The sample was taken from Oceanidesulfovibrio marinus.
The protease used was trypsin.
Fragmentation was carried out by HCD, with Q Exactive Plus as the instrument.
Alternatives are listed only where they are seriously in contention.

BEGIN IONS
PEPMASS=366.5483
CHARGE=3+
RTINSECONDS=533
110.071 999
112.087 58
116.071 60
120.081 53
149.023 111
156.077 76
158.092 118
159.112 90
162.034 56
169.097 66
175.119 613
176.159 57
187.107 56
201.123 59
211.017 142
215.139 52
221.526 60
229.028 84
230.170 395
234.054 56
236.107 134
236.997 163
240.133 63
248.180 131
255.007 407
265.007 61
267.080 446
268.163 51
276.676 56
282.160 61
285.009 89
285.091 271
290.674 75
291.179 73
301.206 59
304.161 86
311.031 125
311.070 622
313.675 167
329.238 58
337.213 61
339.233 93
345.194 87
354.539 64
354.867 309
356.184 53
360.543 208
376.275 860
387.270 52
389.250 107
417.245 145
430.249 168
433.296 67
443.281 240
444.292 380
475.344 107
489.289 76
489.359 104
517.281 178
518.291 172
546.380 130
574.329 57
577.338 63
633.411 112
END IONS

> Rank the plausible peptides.
[+229.1629]-AESHGLVR (0.98)

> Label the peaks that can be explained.
110.071: imm H, 112.087: imm R-NH3, 158.092: y1-NH3, 175.119: y1, 230.170: tag ion, 291.179: y5^2, 301.206: b1, 356.184: b5^2, 360.543: p-H2O^3, 387.270: y3, 430.249: b2, 444.292: y4, 489.289: a3, 517.281: b3

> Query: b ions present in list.
b1, b2, b3 and b5.

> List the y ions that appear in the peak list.
y1, y3, y4 and y5.